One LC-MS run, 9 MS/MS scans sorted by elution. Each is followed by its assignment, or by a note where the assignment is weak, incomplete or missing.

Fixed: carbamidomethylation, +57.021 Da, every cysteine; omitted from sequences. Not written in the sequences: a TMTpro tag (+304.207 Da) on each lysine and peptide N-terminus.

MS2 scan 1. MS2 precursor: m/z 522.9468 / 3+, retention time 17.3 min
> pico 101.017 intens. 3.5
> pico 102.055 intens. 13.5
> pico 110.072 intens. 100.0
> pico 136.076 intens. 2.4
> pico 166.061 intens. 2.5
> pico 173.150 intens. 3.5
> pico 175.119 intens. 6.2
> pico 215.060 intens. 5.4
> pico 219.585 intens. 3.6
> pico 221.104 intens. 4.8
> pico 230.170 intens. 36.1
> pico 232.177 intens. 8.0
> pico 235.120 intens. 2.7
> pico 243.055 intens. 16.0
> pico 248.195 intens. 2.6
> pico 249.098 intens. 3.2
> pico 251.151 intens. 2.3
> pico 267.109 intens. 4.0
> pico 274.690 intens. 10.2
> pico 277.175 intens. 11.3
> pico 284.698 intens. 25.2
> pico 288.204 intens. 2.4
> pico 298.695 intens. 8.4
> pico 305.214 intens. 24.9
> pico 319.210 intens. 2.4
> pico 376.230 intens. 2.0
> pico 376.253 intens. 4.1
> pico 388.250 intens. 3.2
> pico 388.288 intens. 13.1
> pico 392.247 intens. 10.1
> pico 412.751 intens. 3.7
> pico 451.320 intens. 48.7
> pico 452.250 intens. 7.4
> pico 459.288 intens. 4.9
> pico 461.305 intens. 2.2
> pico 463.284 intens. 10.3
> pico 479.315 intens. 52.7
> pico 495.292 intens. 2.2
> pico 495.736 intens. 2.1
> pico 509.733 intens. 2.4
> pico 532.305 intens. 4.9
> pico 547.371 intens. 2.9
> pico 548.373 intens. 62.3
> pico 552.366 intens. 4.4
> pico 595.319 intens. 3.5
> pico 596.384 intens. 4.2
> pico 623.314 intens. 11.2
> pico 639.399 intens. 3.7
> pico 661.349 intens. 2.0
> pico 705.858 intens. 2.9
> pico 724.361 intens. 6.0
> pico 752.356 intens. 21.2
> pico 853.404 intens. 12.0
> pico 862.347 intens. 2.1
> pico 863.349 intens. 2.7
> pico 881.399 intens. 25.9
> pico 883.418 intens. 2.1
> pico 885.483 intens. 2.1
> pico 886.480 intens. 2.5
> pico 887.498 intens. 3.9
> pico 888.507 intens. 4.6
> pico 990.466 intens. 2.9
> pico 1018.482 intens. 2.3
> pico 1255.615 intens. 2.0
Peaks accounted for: 102.055 = Imm-E, 110.072 = Imm-H, 235.120 = int(HP), 249.098 = int(EH-H2O), 267.109 = int(EH), 274.690 = y2++, 305.214 = intact tag, 392.247 = b1, 451.320 = y1, 463.284 = b2, 509.733 = b6++, 548.373 = y2, 595.319 = a3, 623.314 = b3, 724.361 = a4, 752.356 = b4, 853.404 = a5, 881.399 = b5
Proposed peptide: SACEEHPK with an M+1 precursor [confident]
Molecular formula: C54[13C]14H110N14[15N]4O21S | Order not shown by the fragments: none

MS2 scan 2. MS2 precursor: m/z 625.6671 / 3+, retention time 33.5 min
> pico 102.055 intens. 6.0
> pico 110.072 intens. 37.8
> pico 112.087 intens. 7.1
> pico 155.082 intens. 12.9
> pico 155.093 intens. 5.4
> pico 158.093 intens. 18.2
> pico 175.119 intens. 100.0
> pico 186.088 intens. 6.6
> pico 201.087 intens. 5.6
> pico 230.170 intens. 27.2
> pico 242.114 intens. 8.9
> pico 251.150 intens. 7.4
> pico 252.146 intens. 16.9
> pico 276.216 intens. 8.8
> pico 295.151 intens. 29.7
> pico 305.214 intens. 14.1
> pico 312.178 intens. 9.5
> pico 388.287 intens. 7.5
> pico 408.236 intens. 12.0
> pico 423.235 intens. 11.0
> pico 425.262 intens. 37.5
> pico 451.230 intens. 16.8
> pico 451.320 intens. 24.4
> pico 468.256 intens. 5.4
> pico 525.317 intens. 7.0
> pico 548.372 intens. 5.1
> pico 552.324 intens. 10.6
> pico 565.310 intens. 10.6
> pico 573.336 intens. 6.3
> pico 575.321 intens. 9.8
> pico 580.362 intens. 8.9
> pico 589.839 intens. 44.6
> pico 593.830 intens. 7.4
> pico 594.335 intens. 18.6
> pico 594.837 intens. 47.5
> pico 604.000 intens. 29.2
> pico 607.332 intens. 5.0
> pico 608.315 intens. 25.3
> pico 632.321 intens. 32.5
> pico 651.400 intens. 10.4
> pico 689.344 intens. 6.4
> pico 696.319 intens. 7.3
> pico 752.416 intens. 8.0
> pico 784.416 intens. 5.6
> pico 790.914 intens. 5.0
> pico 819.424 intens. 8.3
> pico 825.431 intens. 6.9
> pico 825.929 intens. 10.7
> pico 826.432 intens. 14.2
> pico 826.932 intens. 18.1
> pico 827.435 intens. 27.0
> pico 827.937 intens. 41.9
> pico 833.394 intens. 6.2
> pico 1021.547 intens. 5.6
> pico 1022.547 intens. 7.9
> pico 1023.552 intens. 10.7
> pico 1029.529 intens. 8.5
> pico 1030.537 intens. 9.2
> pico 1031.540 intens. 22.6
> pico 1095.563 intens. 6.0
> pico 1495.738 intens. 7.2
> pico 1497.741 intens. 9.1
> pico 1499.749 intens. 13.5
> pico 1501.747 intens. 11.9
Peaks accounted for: 102.055 = Imm-E, 112.087 = Imm-R-NH3, 305.214 = intact tag, 451.320 = y1, 525.317 = y6++, 580.362 = y2, 589.839 = y7++, 604.000 = parent-CH4SO+++, 632.321 = b3-CH4SO, 651.400 = y3, 696.319 = b3
Proposed peptide: M(ox)EDERIEAEK with an M+1 precursor [leaning]

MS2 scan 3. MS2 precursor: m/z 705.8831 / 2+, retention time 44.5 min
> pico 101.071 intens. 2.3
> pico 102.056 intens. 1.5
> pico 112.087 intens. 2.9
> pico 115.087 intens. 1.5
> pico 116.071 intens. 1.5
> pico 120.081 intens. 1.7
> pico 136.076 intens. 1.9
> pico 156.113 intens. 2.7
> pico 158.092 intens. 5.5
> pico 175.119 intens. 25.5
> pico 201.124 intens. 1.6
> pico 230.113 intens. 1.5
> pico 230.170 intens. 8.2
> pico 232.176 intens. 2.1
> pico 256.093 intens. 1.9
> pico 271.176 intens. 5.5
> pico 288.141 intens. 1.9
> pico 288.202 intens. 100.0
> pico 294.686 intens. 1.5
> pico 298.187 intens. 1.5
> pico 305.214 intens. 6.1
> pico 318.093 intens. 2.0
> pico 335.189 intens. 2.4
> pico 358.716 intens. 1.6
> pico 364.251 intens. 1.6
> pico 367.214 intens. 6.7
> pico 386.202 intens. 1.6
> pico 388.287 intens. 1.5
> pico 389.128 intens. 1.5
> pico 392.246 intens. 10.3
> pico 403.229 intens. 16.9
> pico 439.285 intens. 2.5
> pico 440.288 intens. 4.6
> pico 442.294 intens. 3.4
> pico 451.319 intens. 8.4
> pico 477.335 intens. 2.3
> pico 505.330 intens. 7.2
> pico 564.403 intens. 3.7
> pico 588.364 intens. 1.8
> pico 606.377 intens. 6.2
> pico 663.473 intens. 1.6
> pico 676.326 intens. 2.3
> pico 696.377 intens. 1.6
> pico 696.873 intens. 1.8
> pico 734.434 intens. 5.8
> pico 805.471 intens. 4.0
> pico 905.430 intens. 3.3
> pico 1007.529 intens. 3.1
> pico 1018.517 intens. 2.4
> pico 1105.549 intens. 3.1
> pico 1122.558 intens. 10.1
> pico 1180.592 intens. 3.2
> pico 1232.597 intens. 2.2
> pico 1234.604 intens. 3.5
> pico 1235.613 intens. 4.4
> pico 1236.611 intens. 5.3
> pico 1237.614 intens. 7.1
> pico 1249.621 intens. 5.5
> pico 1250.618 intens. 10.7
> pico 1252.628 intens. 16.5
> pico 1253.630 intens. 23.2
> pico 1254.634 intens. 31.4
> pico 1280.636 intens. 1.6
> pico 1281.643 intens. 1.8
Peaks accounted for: 101.071 = Imm-Q, 112.087 = Imm-R-NH3, 158.092 = y1-NH3, 175.119 = y1, 230.113 = int(TQ), 271.176 = y2-NH3, 288.202 = y2, 305.214 = intact tag, 318.093 = int(SDD), 364.251 = a1, 386.202 = y3-NH3, 389.128 = int(ASDD), 392.246 = b1, 403.229 = y3, 477.335 = a2, 505.330 = b2, 588.364 = b3-H2O, 606.377 = b3, 676.326 = y6, 696.377 = parent-H2O++, 696.873 = parent-NH3++, 734.434 = b4, 805.471 = b5, 905.430 = y8, 1007.529 = b7, 1018.517 = y9, 1122.558 = b8
Proposed peptide: SLTQASDDLR with an M+1 precursor [confident]
Molecular formula: C52[13C]7H101N15[15N]2O22 | Order not shown by the fragments: S6-D7

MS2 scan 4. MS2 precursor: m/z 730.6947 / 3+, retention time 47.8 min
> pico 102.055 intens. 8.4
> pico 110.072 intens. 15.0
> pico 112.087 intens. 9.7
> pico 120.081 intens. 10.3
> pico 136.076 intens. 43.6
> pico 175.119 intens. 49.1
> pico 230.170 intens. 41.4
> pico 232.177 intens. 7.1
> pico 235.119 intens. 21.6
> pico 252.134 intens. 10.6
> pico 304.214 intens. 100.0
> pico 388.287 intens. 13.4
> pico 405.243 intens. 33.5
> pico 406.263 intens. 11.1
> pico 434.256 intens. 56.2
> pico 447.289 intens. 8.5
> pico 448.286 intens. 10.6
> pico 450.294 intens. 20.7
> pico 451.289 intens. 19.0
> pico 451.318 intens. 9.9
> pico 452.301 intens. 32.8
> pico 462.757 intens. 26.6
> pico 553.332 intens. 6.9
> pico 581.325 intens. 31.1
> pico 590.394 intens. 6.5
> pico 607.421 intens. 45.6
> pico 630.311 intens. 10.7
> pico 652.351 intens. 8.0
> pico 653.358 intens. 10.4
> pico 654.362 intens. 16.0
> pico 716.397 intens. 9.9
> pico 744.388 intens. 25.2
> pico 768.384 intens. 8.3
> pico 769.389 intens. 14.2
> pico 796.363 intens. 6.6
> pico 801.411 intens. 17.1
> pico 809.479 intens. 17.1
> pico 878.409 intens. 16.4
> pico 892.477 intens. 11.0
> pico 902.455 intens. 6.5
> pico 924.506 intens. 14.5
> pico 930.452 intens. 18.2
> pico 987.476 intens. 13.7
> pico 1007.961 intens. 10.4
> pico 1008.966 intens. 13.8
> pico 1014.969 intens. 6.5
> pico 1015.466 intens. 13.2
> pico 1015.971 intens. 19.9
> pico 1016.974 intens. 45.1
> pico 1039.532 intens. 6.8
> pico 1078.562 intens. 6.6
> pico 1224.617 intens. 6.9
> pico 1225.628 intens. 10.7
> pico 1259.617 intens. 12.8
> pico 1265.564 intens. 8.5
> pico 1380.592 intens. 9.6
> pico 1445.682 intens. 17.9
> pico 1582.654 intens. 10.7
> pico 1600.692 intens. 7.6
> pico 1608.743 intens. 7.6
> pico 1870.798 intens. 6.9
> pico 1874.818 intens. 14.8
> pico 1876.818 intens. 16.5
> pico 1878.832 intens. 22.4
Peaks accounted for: 102.055 = Imm-E, 112.087 = Imm-R-NH3, 120.081 = Imm-F, 136.076 = Imm-Y, 175.119 = y1, 304.214 = y2++, 405.243 = y4++, 406.263 = a1, 434.256 = b1, 462.757 = y5++, 553.332 = a2, 581.325 = b2, 590.394 = y2-NH3, 607.421 = y2, 630.311 = y8++, 716.397 = a3, 744.388 = b3, 796.363 = y11-NH3++, 801.411 = b4, 809.479 = y4, 878.409 = y12++, 902.455 = a5, 924.506 = y5, 930.452 = b5, 987.476 = b6, 1039.532 = y6, 1259.617 = y8, 1265.564 = b8, 1380.592 = b9, 1445.682 = y10, 1582.654 = b11, 1608.743 = y11
Proposed peptide: EFYGEGYDDSDKR with an M+1 precursor [confident]
Molecular formula: C84[13C]14H143N19[15N]4O33 | Order not shown by the fragments: S10-D11

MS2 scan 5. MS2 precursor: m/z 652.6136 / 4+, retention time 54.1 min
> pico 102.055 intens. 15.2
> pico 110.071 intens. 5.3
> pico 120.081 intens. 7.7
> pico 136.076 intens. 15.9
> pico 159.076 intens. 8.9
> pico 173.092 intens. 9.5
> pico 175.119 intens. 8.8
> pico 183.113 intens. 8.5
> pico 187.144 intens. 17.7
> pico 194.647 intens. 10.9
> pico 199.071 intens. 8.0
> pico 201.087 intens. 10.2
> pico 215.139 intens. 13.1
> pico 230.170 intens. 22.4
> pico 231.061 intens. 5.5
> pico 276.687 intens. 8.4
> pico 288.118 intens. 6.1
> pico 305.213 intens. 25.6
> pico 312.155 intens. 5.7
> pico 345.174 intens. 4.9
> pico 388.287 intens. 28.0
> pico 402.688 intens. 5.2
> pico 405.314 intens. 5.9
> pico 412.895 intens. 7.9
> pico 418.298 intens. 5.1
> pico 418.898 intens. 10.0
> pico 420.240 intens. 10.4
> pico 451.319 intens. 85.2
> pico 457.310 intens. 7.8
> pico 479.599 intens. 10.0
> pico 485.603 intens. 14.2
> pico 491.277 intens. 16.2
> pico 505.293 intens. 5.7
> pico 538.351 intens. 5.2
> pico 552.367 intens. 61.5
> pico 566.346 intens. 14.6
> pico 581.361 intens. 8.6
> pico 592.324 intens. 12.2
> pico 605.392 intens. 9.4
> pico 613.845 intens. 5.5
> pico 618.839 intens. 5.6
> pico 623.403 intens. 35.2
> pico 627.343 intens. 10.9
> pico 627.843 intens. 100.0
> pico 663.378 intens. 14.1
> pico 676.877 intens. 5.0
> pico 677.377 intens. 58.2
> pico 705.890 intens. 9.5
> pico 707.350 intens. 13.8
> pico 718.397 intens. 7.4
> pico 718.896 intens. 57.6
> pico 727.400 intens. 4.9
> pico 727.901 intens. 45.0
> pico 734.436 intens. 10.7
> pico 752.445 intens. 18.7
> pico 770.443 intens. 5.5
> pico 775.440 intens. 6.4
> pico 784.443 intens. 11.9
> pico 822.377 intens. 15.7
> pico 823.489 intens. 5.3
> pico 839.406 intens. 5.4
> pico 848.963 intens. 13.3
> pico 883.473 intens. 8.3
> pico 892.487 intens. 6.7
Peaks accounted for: 102.055 = Imm-E, 159.076 = int(SA), 173.092 = int(AT), 187.144 = int(TI-CO), 201.087 = int(AE), 215.139 = int(TI), 231.061 = int(DD), 276.687 = y2++, 288.118 = int(ATD), 305.213 = intact tag, 420.240 = b1, 451.319 = y1, 491.277 = b2, 552.367 = y2, 592.324 = b3, 605.392 = y3-H2O, 618.839 = b6-H2O++, 623.403 = y3, 627.343 = y9++, 627.843 = b6++, 676.877 = y10++, 677.377 = b7++, 707.350 = b4, 718.896 = b8-H2O++, 727.901 = b8++, 734.436 = y4-H2O, 752.445 = y4, 775.440 = b9-H2O++, 784.443 = b9++, 822.377 = b5, 823.489 = y5, 848.963 = b10++, 883.473 = b11-H2O++, 892.487 = b11++
Proposed peptide: DATDDKVTIESAEATK with an M+1 precursor [confident]
Molecular formula: C93[13C]21H191N21[15N]6O40 | Order not shown by the fragments: none

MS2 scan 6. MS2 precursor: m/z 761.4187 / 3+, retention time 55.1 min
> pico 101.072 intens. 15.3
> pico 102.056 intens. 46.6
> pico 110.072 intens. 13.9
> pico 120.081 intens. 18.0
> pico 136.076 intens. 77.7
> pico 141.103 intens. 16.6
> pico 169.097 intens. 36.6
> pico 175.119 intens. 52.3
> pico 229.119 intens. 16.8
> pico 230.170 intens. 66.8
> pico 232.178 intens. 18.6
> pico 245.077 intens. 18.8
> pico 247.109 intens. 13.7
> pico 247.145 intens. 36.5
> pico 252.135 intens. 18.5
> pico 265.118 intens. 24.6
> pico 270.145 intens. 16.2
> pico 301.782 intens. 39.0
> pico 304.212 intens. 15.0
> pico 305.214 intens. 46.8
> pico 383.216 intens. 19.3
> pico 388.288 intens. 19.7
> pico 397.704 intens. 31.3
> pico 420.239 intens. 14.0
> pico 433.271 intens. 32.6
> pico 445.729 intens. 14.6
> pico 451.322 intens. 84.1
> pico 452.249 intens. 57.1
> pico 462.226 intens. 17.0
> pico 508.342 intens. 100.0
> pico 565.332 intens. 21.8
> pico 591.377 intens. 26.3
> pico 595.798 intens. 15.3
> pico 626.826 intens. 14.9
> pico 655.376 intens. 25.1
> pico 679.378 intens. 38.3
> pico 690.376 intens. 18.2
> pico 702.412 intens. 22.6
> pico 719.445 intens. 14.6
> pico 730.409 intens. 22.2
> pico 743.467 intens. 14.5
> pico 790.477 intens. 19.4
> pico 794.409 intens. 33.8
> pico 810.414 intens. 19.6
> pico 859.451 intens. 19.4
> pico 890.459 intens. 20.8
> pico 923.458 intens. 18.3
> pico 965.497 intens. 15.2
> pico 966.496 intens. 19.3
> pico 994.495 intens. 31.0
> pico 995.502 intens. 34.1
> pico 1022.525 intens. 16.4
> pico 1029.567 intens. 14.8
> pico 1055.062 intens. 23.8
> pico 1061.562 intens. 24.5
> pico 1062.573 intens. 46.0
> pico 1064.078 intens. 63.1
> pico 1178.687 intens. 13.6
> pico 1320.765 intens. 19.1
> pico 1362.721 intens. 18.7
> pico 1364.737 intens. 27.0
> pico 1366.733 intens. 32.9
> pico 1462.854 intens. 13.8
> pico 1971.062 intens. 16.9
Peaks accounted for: 101.072 = Imm-Q, 102.056 = Imm-E, 175.119 = y1, 304.212 = y2++, 305.214 = intact tag, 433.271 = b1, 690.376 = b3, 719.445 = y3-NH3, 890.459 = b5, 1178.687 = y7, 1320.765 = y9
Proposed peptide: QQEEAAAAAIEEEKR with an M+1 precursor [tentative]

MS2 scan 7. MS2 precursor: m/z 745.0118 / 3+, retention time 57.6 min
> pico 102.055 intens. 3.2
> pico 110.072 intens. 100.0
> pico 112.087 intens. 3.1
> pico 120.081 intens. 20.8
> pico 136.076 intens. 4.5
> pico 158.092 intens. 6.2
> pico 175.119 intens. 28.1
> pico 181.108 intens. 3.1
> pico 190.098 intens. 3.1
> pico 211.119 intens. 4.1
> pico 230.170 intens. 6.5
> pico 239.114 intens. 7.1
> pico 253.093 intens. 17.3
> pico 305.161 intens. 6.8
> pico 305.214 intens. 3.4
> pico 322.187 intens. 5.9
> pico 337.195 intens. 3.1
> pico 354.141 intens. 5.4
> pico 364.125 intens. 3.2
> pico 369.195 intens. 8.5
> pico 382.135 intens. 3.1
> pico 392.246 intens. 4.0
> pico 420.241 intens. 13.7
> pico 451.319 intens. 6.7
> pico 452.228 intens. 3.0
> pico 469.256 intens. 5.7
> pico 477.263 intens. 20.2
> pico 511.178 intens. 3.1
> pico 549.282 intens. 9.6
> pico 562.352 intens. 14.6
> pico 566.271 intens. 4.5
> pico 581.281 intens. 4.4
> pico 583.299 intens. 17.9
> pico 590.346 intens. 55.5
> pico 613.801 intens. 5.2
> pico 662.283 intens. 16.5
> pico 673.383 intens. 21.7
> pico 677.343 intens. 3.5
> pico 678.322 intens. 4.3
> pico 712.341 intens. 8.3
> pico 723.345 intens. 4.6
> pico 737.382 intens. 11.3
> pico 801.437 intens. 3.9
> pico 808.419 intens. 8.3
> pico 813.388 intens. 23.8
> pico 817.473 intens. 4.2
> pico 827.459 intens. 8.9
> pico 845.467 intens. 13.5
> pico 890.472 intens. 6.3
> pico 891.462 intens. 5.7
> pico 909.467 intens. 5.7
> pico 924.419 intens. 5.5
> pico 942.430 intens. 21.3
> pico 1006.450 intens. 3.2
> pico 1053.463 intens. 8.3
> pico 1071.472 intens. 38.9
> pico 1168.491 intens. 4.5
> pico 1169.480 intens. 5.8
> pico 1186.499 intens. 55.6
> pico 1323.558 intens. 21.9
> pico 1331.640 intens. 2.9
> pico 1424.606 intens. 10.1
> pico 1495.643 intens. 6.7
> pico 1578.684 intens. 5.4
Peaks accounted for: 102.055 = Imm-E, 110.072 = Imm-H, 112.087 = Imm-R-NH3, 120.081 = Imm-F, 158.092 = y1-NH3, 175.119 = y1, 211.119 = int(TH-CO), 239.114 = int(TH), 253.093 = int(HD), 305.161 = y2-NH3, 305.214 = intact tag, 322.187 = y2, 354.141 = int(THD), 364.125 = int(HDE-H2O), 382.135 = int(HDE), 392.246 = a1, 420.241 = b1, 452.228 = y3-NH3, 469.256 = y3, 477.263 = b2, 511.178 = int(HDEE), 562.352 = a3, 566.271 = y4-NH3, 581.281 = b8++, 583.299 = y4, 590.346 = b3, 662.283 = y10++, 673.383 = b4-CH4SO, 712.341 = y5, 723.345 = parent-CH4SO+++, 737.382 = b4, 808.419 = b5, 813.388 = y6, 845.467 = b6-CH4SO, 891.462 = b6-H2O, 909.467 = b6, 924.419 = y7-H2O, 942.430 = y7, 1053.463 = y8-H2O, 1071.472 = y8, 1168.491 = y9-H2O, 1169.480 = y9-NH3, 1186.499 = y9, 1323.558 = y10, 1424.606 = y11, 1495.643 = y12, 1578.684 = y13-CH4SO
Proposed peptide: DGLM(ox)ATHDEETENFFR with an M+1 precursor [confident]
Molecular formula: C89[13C]7H143N23[15N]2O34S | Order not shown by the fragments: none

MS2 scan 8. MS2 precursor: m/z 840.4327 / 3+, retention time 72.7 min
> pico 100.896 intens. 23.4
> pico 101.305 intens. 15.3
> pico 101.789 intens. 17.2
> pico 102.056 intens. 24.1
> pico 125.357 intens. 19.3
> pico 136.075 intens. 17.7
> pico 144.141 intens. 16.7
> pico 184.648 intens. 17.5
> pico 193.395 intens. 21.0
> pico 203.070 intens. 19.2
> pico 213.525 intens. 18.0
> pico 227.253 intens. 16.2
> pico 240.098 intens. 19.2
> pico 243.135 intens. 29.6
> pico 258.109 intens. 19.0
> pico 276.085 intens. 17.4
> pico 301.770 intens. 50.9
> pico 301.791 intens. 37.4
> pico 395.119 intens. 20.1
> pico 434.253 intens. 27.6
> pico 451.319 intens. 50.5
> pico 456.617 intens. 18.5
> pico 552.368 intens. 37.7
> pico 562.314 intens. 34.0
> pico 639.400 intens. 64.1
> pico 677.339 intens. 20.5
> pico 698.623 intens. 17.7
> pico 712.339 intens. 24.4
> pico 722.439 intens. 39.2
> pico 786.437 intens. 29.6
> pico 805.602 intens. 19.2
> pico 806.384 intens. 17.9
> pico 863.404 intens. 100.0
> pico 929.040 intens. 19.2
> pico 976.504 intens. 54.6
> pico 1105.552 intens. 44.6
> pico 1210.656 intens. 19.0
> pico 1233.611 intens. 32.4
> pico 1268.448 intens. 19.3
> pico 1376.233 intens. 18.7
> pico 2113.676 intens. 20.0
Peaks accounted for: 102.056 = Imm-E, 240.098 = int(EQ-H2O), 243.135 = int(LE), 258.109 = int(EQ), 434.253 = b1, 451.319 = y1, 552.368 = y2, 562.314 = b2, 639.400 = y3, 677.339 = b3, 722.439 = y4-CH4SO, 786.437 = y4, 806.384 = b4, 863.404 = b5, 976.504 = b6
Proposed peptide: EQDEGLEQLEGTVM(ox)STK with an M+1 precursor [confident]
Molecular formula: C93[13C]14H178N22[15N]4O40S | Order not shown by the fragments: E7-V13

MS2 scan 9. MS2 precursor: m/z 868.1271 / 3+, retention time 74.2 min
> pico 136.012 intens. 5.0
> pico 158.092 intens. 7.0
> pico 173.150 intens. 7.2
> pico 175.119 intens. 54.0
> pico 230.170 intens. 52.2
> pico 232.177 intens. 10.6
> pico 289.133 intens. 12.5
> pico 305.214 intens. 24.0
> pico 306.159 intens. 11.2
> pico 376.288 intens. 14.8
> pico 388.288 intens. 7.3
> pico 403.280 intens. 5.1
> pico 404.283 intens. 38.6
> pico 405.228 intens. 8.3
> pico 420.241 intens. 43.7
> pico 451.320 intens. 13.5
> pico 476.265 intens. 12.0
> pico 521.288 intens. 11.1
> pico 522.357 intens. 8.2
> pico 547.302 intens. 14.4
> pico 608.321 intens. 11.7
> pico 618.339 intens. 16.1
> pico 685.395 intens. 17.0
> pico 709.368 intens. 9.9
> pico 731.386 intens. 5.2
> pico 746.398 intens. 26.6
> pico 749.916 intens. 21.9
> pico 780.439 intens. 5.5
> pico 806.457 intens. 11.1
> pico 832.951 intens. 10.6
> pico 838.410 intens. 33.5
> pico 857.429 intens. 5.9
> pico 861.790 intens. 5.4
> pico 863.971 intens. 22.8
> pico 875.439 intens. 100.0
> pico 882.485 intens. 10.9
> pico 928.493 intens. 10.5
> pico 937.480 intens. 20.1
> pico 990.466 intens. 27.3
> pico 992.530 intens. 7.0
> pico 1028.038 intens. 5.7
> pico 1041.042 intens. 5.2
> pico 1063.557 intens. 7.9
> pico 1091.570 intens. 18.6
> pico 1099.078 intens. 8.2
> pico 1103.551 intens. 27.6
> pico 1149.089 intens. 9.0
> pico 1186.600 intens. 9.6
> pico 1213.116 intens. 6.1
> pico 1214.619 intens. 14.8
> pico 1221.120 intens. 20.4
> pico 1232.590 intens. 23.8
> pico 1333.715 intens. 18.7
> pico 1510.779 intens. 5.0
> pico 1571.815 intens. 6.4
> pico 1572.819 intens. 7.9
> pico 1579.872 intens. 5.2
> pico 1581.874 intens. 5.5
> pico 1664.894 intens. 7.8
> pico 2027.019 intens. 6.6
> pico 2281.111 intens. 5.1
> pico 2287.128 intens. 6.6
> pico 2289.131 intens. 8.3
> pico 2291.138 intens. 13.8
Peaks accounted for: 158.092 = y1-NH3, 175.119 = y1, 289.133 = y2-NH3, 305.214 = intact tag, 306.159 = y2, 405.228 = y3, 420.241 = b1, 476.265 = y4, 521.288 = b2, 547.302 = y5, 608.321 = b3, 618.339 = y6, 685.395 = b7++, 709.368 = b4, 746.398 = y7, 749.916 = b8++, 806.457 = b9++, 832.951 = y12++, 838.410 = b5, 857.429 = y8-H2O, 861.790 = parent-H2O+++, 863.971 = b10++, 875.439 = y8, 882.485 = y13++, 928.493 = b11++, 937.480 = b6, 990.466 = y9, 992.530 = b12++, 1028.038 = b13++, 1041.042 = y16++, 1063.557 = b14++, 1091.570 = y17++, 1099.078 = b15++, 1103.551 = y10, 1232.590 = y11, 1664.894 = y12
Proposed peptide: DTSTEVKELDEQAAAVMR with an M+1 precursor [confident]
Molecular formula: C97[13C]14H187N25[15N]4O39S | Order not shown by the fragments: none

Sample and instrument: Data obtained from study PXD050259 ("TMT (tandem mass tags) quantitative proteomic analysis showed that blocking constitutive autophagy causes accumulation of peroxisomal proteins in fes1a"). The sample is from Arabidopsis thaliana. Conditions of this sample: material: seedlings; medium: MS solid medium. The protease here was trypsin. Tandem mass spectra were obtained on Q Exactive HF by means of HCD fragmentation.